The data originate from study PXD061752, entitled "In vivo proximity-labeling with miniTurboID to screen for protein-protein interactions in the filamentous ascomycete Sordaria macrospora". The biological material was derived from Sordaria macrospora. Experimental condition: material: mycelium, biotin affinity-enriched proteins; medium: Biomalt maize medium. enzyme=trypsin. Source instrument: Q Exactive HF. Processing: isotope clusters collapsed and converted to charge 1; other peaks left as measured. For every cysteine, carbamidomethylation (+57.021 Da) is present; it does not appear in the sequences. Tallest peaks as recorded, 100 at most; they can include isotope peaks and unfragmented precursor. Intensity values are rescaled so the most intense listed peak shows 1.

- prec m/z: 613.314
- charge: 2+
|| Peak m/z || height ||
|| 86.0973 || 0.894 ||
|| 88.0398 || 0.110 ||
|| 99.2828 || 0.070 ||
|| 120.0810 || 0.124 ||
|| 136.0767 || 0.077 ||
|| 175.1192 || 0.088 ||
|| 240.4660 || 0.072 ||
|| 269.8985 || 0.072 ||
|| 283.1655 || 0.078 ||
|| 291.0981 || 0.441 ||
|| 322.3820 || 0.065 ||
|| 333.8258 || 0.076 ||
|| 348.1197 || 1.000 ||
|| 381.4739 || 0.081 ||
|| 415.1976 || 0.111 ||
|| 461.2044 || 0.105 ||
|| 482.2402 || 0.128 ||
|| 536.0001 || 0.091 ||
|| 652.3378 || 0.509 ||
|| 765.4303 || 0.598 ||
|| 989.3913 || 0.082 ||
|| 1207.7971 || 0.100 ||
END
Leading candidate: (fo)-FDGILGLGYSR [85%]
Chemical formula: C56H84N14O17 | Theoretical neutral mass: 1224.6139 Da | Backbone bonds with an ion: 6 of 10 | Protein: Peptidase A1 domain-containing protein (SMACR_03712, A0A8S8ZYK3) | Location: 188-198 | Taxon: Sordaria macrospora | Precursor neutral mass: 1224.613 Da
Marked peaks: y1 +R at 175.1192, y4 +GYS at 482.2402, y6 +GL at 652.3378, y7 +L at 765.4303, b2 +(fo)-FD at 291.0981, b3 +G at 348.1197, b4 +I at 461.2044, immonium L/I at 86.0973, immonium D at 88.0398, immonium F at 120.0810, immonium Y at 136.0767